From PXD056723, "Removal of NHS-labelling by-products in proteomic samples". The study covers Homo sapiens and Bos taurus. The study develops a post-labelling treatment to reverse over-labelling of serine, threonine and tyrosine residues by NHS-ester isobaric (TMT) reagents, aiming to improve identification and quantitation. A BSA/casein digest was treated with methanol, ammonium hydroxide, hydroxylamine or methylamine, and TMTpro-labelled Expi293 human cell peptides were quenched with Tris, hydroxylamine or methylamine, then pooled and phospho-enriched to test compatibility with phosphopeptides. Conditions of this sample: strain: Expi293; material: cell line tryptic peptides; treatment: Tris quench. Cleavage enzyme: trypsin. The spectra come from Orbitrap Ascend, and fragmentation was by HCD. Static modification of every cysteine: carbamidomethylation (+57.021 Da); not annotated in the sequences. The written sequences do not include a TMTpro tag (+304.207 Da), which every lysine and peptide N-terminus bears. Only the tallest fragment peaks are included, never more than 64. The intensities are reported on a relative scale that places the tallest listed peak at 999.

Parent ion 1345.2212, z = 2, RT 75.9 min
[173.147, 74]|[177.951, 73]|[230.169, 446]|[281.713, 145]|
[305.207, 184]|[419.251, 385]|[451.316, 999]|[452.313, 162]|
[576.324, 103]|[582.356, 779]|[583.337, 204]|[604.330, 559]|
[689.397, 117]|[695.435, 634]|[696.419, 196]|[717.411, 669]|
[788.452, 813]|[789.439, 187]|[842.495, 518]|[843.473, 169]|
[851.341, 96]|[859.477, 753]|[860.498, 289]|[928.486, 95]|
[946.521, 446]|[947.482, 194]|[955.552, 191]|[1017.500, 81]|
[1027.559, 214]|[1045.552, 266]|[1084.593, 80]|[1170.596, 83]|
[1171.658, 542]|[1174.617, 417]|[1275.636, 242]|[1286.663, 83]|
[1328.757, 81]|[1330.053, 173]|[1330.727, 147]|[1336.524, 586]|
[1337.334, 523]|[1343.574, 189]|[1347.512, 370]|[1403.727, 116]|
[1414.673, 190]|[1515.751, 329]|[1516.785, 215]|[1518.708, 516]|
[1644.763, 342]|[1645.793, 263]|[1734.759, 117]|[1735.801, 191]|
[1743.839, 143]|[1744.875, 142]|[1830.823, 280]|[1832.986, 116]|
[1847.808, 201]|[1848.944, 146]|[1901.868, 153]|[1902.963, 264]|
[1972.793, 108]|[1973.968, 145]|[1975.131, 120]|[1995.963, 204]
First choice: NGQLAASVETAGDSELFLMK, 0.90
Intensity explained: 44% | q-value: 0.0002 | Precursor neutral mass: 2688.428 Da
Peak identities:
mz,ion
451.316,y1
788.452,b5
582.356,y2
859.477,b6
717.411,b4
695.435,y3
604.330,b3
1171.658,y7
842.495,y4
946.521,b7
1174.617,b9
419.251,b1
1027.559,b8-H2O
1403.727,b12
1286.663,y8